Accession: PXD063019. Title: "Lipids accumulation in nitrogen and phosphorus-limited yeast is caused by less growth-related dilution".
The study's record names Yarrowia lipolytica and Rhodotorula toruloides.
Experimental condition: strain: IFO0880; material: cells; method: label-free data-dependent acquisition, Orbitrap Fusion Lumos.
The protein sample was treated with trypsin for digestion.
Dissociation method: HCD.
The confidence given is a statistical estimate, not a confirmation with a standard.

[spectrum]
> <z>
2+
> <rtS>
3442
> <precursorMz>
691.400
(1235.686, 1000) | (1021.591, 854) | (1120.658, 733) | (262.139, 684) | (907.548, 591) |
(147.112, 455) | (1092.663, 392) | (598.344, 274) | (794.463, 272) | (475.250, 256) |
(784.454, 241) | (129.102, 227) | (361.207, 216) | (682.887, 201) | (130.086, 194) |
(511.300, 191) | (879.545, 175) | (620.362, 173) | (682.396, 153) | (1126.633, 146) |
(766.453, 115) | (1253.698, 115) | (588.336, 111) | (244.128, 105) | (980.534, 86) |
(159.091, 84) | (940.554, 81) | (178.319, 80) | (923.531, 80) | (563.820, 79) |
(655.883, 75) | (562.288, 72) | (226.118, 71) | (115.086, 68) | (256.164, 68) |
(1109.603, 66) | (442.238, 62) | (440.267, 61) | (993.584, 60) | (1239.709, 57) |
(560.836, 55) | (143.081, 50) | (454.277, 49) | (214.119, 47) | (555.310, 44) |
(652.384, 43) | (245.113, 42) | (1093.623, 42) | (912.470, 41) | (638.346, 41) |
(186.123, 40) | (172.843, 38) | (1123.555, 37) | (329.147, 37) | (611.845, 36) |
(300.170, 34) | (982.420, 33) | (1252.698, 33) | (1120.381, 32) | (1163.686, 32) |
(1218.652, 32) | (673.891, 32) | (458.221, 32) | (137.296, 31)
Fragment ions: {"147.112": "y1 +K", "262.139": "y2 +D", "361.207": "y3 +V", "475.250": "y4 +N", "588.336": "y5 +I", "784.454": "y7 +PV", "940.554": "y8 +R", "1126.633": "y9 +W", "563.820": "y9++", "1239.709": "y10 +L", "620.362": "y10++", "655.883": "y11++ +A", "143.081": "b2 +AA", "256.164": "b3 +L", "598.344": "b5 +WR", "794.463": "b7 +PV", "907.548": "b8 +I", "454.277": "b8++", "1021.591": "b9 +N", "511.300": "b9++", "1120.658": "b10 +V", "560.836": "b10++", "1235.686": "b11 +D", "129.102": "y1-H2O", "130.086": "y1-NH3", "244.128": "y2-H2O", "245.113": "y2-NH3", "458.221": "y4-NH3", "923.531": "y8-NH3", "1109.603": "y9-NH3", "555.310": "y9-NH3++", "611.845": "y10-NH3++", "1218.652": "b11-NH3", "115.086": "a2", "1092.663": "a10", "682.396": "precursor-H2O++", "682.887": "precursor-NH3++", "186.123": "int(NV-CO)", "214.119": "int(NV)", "300.170": "int(LW)", "329.147": "int(NVD)", "638.346": "int(PVINVD)", "159.091": "imm. W"}
Sequences that fit:
1. AALWRPVINVDK: 0.99
Modified residues: none
Chemical formula: C64H104N18O16
Calculated mass: 1380.7878 Da
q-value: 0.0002
Neutral mass: 1380.785 Da